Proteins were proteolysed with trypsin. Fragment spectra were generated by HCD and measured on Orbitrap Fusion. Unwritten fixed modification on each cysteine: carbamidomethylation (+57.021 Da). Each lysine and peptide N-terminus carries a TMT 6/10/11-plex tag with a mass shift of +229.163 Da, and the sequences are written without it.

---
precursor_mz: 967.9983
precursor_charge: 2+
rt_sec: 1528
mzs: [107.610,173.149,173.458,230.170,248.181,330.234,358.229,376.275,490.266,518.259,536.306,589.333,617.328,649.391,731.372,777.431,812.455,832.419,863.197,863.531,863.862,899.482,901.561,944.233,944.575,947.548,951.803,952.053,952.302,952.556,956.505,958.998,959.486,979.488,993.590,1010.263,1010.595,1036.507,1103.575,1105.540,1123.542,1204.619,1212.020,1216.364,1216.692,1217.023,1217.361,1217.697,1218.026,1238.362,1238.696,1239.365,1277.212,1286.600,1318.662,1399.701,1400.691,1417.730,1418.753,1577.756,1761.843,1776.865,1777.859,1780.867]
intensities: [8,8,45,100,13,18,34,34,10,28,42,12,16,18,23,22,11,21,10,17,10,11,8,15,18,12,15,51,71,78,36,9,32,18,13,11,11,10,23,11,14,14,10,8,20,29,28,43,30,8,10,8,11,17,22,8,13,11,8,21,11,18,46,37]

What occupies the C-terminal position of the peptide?
Lysine, K.

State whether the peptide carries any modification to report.
Negative.

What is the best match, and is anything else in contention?
QCVNTFGSYICK [99%]

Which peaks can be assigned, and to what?
| m/z | ion |
|---|---|
| 376.275 | y1 |
| 536.306 | y2 |
| 649.391 | y3 |
| 812.455 | y4 |
| 899.482 | y5 |
| 956.505 | y6 |
| 1103.575 | y7 |
| 1204.619 | y8 |
| 1318.662 | y9 |
| 1417.730 | y10 |
| 1577.756 | y11 |
| 358.229 | b1 |
| 518.259 | b2 |
| 617.328 | b3 |
| 731.372 | b4 |
| 832.419 | b5 |
| 979.488 | b6 |
| 1036.507 | b7 |
| 1123.542 | b8 |
| 1286.600 | b9 |
| 1399.701 | b10 |
| 1400.691 | y10-17 |
| 1105.540 | b8-18 |
| 330.234 | a1 |
| 490.266 | a2 |
| 589.333 | a3 |
| 958.998 | precursor-18^2 |
| 959.486 | precursor-17^2 |
| 230.170 | tag ion |

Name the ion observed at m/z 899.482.
At m/z 899.482 the ion is y5, which denotes the last 5 residues (SYICK), charge 1+.

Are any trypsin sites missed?
No missed sites.